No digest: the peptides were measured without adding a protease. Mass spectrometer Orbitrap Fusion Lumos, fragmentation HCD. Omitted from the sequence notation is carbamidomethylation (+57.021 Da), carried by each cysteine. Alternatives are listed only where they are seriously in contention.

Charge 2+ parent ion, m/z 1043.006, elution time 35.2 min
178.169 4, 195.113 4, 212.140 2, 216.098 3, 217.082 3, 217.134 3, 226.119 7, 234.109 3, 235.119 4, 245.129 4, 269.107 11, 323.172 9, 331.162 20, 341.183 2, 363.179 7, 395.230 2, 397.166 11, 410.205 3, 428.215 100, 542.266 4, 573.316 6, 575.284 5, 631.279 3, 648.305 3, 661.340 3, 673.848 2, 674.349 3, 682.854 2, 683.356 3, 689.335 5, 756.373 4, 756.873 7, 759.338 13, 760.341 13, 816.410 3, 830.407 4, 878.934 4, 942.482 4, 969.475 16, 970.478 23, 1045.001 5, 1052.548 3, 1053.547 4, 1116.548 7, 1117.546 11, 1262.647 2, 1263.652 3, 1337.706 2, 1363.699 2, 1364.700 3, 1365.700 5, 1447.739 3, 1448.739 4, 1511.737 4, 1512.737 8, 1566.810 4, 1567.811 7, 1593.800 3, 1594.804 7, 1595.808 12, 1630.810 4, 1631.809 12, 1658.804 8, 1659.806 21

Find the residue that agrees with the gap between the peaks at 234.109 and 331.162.
Here the gap is 97.053, a match for proline (P) with its residue mass of 97.053.

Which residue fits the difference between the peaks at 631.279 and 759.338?
The residue mass of glutamine (Q) is 128.059, which matches the gap of 128.059.

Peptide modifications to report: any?
Yes. Mods: oxidation on M13.

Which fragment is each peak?
int. PP (195.113), y2-H2O (216.098), y2-NH3 (217.082), int. FP-CO (217.134), int. QP (226.119), y2 (234.109), int. PH (235.119), int. FP (245.129), b2 (269.107), int. PPQ (323.172), y3 (331.162), int. HQP (363.179), int. PPTV (395.230), b3 (397.166), y4-H2O (410.205), y4 (428.215), int. PPTVM[Oxidation] (542.266), int. PHQPL (573.316), y5 (575.284), b5 (631.279), int. PPTVM[Oxidation]F (689.335), b6 (759.338), b8 (969.475), y10-CH4SO (1052.548), y10 (1116.548), b12 (1363.699), b12 13C (1364.700), b12 13C2 (1365.700), b14-CH4SO (1593.800)

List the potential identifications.
MHQPHQPLPPTVM[Oxidation]FPPQS
P(correct): 99%
Next best: none

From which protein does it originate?
Beta-casein (CSN2, P02666, Bos taurus), residues 159 to 176.

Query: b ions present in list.
b2, b3, b5, b6, b8 and b12.

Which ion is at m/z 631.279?
The ion b5 accounts for m/z 631.279: the first 5 residues (MHQPH), charge 1+.

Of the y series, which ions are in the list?
y2, y3, y4, y5 and y10.